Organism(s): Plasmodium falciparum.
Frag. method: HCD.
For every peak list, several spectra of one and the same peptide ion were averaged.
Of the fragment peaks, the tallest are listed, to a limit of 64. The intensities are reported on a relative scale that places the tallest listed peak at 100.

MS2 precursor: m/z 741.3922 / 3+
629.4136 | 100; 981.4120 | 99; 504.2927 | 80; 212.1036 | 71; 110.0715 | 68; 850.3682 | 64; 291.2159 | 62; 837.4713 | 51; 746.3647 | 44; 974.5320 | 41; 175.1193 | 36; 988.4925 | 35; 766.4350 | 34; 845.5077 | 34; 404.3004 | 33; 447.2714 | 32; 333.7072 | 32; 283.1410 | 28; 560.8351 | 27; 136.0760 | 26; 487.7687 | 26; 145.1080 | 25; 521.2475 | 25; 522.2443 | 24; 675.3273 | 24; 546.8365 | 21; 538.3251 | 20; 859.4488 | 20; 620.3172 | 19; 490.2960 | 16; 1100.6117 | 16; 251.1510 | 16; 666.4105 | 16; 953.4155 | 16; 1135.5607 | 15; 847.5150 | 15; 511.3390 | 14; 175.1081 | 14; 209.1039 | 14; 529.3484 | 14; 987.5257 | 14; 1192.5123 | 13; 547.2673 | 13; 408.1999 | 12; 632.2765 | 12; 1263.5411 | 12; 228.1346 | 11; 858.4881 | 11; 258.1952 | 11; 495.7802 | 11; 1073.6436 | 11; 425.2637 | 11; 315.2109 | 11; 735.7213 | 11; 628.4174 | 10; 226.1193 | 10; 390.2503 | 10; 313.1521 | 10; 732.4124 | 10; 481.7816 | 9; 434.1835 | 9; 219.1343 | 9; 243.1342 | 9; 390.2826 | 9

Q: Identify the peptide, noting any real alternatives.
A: [iTRAQ4plex]-EC[Carbamidomethyl]LQALEFLHANQVIHR, probability 99%

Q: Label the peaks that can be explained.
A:
  110.0715 imm. H
  837.4713 y7+
  746.3647 b5+
  974.5320 y8+
  175.1193 y1+
  988.4925 b7+
  766.4350 y6+
  487.7687 y8++
  145.1080 cleaved tag
  675.3273 b4+
  859.4488 b6+
  1135.5607 b8+
  547.2673 b3+
  425.2637 y3+
  735.7213 precursor-NH3+++
  434.1835 b2+

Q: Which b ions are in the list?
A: b2, b3, b4, b5, b6, b7 and b8.

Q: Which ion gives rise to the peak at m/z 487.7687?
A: m/z 487.7687: y8++, the last 8 residues (HANQVIHR), charge 2+.

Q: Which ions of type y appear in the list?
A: y1, y3, y6, y7 and y8.